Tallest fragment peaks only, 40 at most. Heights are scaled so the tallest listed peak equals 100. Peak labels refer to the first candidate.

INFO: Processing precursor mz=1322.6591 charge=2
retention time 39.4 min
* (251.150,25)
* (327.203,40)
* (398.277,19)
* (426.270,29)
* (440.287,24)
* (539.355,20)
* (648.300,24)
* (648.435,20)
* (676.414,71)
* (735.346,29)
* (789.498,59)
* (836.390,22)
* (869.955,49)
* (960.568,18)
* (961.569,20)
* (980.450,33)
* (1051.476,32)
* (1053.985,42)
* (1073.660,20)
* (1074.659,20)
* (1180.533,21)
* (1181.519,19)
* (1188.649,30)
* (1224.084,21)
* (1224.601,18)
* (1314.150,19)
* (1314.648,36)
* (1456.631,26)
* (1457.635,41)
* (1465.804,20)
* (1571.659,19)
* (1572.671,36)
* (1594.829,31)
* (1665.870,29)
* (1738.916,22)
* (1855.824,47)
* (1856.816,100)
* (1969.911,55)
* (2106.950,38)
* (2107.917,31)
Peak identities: 735.346: y7; 836.390: y8; 980.450: y10; 1051.476: y11; 1180.533: y12; 1456.631: y14; 1571.659: y15; 1855.824: y18; 327.203: b4; 426.270: b5; 539.355: b6; 676.414: b7; 789.498: b8; 960.568: b10; 1073.660: b11; 398.277: a5; 1314.150: precursor-NH3++; 961.569: b10 M+1; 1074.659: b11 M+1; 1314.648: precursor-NH3++ M+1; 1457.635: y14 M+1; 1572.671: y15 M+1; 1856.816: y18 M+1
Putative peptide: VVAGVLHLGNIDFEEAGSTSGGC(cam)NLK, 99%
Molecular formula: C113H182N32O39S
Monoisotopic mass: 2643.2963 Da
Intensity explained: 61%
Bonds covered: 13 of 25
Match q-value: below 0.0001
Source protein: Unconventional myosin-VI (MYO6, Q9UM54)
Position in protein: 340-365
Protein's organism: Homo sapiens
Stretches of unproven order: V1-G4, G9-N10, F13-E14, G17-S18, S20-K26

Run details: This sample is of Homo sapiens origin. Recorded for this sample: strain: HEK293T; material: cells; genotype: overexpression of GFP-USF2; treatment: GFP-Trap pull-down (bait GFP-USF2); extract: GFP-Trap eluate. For digestion, trypsin was used. Spectra were acquired by HCD fragmentation; the instrument was Orbitrap Exploris 240.